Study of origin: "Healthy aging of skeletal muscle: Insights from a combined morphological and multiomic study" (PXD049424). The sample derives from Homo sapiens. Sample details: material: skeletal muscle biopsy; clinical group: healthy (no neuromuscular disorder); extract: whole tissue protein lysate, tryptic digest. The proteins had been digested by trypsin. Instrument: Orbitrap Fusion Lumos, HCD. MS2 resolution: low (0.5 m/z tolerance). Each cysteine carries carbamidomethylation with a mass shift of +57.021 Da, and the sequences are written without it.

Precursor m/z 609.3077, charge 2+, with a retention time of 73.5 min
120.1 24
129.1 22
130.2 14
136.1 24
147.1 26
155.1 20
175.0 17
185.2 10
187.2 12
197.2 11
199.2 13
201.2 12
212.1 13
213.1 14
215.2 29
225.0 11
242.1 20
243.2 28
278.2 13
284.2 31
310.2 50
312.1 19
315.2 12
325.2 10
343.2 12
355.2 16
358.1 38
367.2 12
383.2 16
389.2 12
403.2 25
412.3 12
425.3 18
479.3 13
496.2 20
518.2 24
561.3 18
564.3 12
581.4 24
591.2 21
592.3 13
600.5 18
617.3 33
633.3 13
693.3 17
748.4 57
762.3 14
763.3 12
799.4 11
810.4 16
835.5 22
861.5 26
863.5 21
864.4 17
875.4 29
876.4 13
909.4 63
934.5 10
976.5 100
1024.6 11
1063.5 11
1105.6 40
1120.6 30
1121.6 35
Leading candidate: PGEVTDVIEMK (confidence 99%)
Mods: none | Chemical formula: C52H88N12O19S | Theoretical neutral mass: 1216.6009 Da | Matched intensity: 23% | Cleavages seen: 7 of 10 | From protein: Titin (TTN, Q8WZ42) | Protein's organism: Homo sapiens | Neutral mass: 1216.601 Da | Cleavage: one end was not made by the enzyme
Assigned peaks: 310.2 y5²⁺; 284.2 b3; 1120.6 y10; 147.1 y1; 581.4 b6-H2O; 835.5 y7; 129.1 y1-H2O; 155.1 b2; 600.5 precursor-H2O²⁺; 383.2 b4; 355.2 a4; 278.2 y2; 389.2 y3-H2O; 1063.5 y9; 934.5 y8